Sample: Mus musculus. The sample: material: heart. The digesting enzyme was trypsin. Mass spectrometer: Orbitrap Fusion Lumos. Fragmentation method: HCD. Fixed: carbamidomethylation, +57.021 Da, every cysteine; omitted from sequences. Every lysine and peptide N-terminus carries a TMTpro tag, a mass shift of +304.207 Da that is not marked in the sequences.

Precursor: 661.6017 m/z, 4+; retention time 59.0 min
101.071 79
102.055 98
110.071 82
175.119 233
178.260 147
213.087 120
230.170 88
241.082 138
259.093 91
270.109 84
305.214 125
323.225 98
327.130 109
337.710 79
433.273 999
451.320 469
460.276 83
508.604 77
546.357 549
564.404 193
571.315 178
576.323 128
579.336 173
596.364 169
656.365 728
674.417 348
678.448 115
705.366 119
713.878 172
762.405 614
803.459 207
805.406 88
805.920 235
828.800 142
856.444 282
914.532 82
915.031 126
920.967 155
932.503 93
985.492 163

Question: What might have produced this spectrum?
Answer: QLQEETSPDGIMTEALPPARR
ID confidence: 0.99
Other candidates: none in contention

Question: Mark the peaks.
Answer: 433.273: b1+ | 656.365: y12++ | 762.405: y14++ | 546.357: b2+ | 674.417: b3+ | 856.444: y16++ | 805.920: y15++ | 175.119: y1+ | 803.459: b4+ | 571.315: y10++ | 579.336: y5-NH3+ | 713.878: y13++ | 596.364: y5+ | 985.492: y18++ | 920.967: y17++ | 241.082: int. EE-H2O | 305.214: tag ion | 213.087: int. PD | 705.366: y13-NH3++ | 102.055: immonium E | 932.503: b5+ | 259.093: int. EE | 270.109: int. PDG | 101.071: immonium Q | 508.604: y14+++